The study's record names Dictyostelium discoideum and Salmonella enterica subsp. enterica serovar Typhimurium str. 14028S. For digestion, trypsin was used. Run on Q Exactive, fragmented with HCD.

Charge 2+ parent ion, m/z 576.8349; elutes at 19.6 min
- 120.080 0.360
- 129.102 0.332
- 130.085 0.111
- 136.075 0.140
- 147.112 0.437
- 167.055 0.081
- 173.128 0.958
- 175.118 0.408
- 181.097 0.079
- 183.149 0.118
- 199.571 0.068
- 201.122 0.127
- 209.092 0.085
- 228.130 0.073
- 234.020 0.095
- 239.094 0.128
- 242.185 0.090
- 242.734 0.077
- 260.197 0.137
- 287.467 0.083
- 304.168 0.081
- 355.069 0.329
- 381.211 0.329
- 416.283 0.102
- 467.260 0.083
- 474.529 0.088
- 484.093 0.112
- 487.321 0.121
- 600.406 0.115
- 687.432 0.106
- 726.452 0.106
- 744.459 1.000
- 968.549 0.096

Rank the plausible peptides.
(-17.03)-QPSIGSLAGVIK
How sure: confident, 99%

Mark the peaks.
129.102 [y1-H2O]; 130.085 [y1-NH3]; 147.112 [y1]; 181.097 [a2]; 209.092 [b2]; 242.185 [y2-H2O]; 260.197 [y2]; 416.283 [y4]; 487.321 [y5]; 600.406 [y6]; 687.432 [y7]; 726.452 [y8-H2O]; 744.459 [y8]

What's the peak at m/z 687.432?
m/z 687.432 represents y7, namely the last 7 residues (SLAGVIK), charge 1+.